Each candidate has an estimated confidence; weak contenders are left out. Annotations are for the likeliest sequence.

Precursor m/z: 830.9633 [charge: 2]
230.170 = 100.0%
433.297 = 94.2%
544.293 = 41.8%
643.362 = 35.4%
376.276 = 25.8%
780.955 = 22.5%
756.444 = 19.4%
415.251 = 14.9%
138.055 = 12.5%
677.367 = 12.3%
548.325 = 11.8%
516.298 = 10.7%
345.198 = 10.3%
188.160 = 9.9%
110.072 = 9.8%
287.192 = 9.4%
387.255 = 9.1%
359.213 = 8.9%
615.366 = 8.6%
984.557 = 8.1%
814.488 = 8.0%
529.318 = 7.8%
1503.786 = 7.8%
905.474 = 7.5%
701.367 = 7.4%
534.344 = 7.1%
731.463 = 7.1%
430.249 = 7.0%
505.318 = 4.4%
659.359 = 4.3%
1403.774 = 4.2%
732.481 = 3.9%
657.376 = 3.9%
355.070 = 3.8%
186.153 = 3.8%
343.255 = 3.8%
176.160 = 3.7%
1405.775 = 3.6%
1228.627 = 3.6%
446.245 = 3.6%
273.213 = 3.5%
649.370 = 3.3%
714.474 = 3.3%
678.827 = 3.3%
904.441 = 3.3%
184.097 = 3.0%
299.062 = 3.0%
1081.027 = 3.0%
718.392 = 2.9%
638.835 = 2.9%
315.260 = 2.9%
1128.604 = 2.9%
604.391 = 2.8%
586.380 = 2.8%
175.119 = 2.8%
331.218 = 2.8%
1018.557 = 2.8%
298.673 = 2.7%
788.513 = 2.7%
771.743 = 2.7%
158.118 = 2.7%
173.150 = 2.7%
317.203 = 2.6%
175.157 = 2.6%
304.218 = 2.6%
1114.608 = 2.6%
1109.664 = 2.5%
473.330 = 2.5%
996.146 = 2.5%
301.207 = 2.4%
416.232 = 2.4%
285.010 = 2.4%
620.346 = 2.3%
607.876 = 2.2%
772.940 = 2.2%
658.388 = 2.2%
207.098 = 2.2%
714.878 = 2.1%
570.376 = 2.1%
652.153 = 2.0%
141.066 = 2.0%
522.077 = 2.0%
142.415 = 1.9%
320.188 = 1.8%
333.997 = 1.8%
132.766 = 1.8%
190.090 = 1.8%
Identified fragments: y1 +K[+229.1629] = 376.276, y2 +G = 433.297, y3 +D = 548.325, y4 +E = 677.367, y5 +K[+100.0160] = 905.474, y6 +I = 1018.557, b1 +[+229.1629]-G = 287.192, b2 +Q = 415.251, b3 +E = 544.293, b4 +V = 643.362, b5 +I = 756.444, b6 +K[+100.0160] = 984.557, b8 +ED = 1228.627, y4-H2O = 659.359, a2 = 387.255, a3 = 516.298, a4 = 615.366, intact tag = 230.170
Putative peptide: [+229.1629]-GQEVIK[+100.0160]EDGK[+229.1629]
Assignment confidence: high, 90%
Modifications: a TMT 6/10/11-plex tag on the N-terminus, succinylation on K6 and a TMT 6/10/11-plex tag on K10
Elemental formula: C66[13C]8H123N15[15N]2O25
Monoisotopic mass: 1659.9085 Da
Precursor mass error: +2.1 ppm
Explained intensity: 60%
Bond coverage: 9 of 9
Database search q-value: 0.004
From protein: Titin (Ttn, A2ASS6)
Neutral mass: 1659.912 Da

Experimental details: The sample was sourced from Mus musculus. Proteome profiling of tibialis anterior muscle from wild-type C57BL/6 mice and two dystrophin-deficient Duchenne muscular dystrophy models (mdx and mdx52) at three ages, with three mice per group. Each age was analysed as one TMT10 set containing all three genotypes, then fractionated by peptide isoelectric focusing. Recorded for this sample: strain: C57BL/6 background; material: tibialis anterior muscle; health: mixed: healthy and Duchenne muscular dystrophy models; time: 80 weeks of age; multiplexed genotypes: wild type, mdx, mdx52 (3 mice each); fraction: IEF fraction 20. The proteins were cleaved with trypsin. Instrument used: Q Exactive. Fragmentation used: HCD.